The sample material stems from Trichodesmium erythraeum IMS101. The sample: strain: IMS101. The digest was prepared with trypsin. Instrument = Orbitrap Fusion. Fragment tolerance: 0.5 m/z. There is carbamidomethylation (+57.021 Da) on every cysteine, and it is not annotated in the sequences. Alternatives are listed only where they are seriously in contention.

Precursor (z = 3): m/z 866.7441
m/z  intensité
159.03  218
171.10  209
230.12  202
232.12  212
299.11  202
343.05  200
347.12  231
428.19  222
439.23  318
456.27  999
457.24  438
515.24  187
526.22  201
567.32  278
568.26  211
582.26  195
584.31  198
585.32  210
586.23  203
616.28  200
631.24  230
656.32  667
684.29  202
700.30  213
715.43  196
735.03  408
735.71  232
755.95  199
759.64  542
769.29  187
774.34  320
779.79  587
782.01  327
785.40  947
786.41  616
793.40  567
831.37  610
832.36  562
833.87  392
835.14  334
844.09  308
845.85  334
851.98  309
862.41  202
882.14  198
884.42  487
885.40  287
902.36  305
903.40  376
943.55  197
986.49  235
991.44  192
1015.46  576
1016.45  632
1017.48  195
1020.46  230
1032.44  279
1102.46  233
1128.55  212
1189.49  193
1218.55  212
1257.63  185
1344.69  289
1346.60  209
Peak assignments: 585.32 = y5, 656.32 = y6, 785.40 = y7, 884.42 = y8, 1015.46 = y9, 1102.46 = y10, 1189.49 = y11, 1128.55 = y20++, 230.12 = b2, 584.31 = b5, 616.28 = b11-H2O++, 439.23 = b4-NH3 or y4-NH3, 456.27 = y4 or b4, 567.32 = b5-NH3 or y5-H2O, 786.41 = y7 13C, 885.40 = y8 13C
Possible identities:
#1 QTLLQTSQSFDCSSMVEAEPAIR, 99%
PTMs: only the fixed ones
Theoretical neutral mass: 2597.2102 Da
Protein's organism: Trichodesmium erythraeum
Neutral mass: 2597.210 Da
Order not shown by the fragments: Q1-T2, L4-Q5, T6-C12, E19-R23